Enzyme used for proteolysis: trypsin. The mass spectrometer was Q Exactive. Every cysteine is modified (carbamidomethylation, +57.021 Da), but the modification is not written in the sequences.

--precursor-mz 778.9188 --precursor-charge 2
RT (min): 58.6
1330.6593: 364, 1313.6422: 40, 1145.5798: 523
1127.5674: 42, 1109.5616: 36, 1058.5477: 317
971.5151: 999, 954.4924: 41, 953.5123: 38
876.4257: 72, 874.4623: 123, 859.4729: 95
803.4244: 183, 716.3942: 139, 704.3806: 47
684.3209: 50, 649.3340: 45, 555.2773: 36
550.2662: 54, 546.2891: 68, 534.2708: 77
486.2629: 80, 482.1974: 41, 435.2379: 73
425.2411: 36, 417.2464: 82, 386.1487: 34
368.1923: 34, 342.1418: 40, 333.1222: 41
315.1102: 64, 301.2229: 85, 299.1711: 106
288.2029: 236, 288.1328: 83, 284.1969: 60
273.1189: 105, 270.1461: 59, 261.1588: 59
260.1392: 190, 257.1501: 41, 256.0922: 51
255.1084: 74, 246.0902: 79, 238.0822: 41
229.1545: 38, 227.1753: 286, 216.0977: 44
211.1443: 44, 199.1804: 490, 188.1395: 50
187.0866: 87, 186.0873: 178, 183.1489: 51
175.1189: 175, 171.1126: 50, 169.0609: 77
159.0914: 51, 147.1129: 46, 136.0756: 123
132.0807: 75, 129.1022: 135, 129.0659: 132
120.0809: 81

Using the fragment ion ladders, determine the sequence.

Precursor at m/z 778.9188 and 2+, hence neutral mass 1555.823 Da.

y ions in order from the C-terminus, measured from water plus a proton (19.018):
y1 175.1189: +156.1011 = R
y2 288.2029: +113.0840 = L/I
y3 417.2464: +129.0435 = E
y4 546.2891: +129.0427 = E
y6 716.3942: +170.1051 = a gap, perhaps A + V, or G + L/I
y7 803.4244: +87.0302 = S
y8 874.4623: +71.0379 = A
y9 971.5151: +97.0528 = P
y10 1058.5477: +87.0326 = S
y11 1145.5798: +87.0321 = S
y13 1330.6593: +185.0795 = a gap, perhaps A + N, or G + Q
Subtract the last y ion from the whole peptide (MH+): 226.17 = perhaps L/I + L/I

b ladder, starting at 1.007 for a proton, read from the N-terminus:
b2 227.1753: +226.1680 = perhaps L/I + L/I
b3 284.1969: +57.0216 = G

The complement of y 1145.5798 lies 128.06 from b 284.1969: Q

These singly charged ions give only part of the sequence: [226.1680 Da]GQSSPAS[170.1051 Da]EELR. Any L could be I.

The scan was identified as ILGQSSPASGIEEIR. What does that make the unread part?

- IL: calculated 226.168, observed 226.1680
- GI: calculated 170.106, observed 170.1051
Whole peptide: calculated 1555.821 Da, measured 1555.823.

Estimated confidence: secure, 99%
Identified fragments: y9 at 971.5151, y11 at 1145.5798, a2 at 199.1804, y13 at 1330.6593, y10 at 1058.5477, b2 at 227.1753, y2 at 288.2029, y7 at 803.4244, int. GQ at 186.0873, y1 at 175.1189, y6 at 716.3942, y8 at 874.4623, int. LGQ at 299.1711, int. GQS at 273.1189, y3 at 417.2464, y9 2+ at 486.2629, int. GQS-H2O at 255.1084, y4 at 546.2891, b3 at 284.1969, int. LG at 171.1126, int. QS at 216.0977, y11-H2O at 1127.5674, y9-NH3 at 954.4924, y13-NH3 at 1313.6422, y9-H2O at 953.5123, int. PASGIE at 555.2773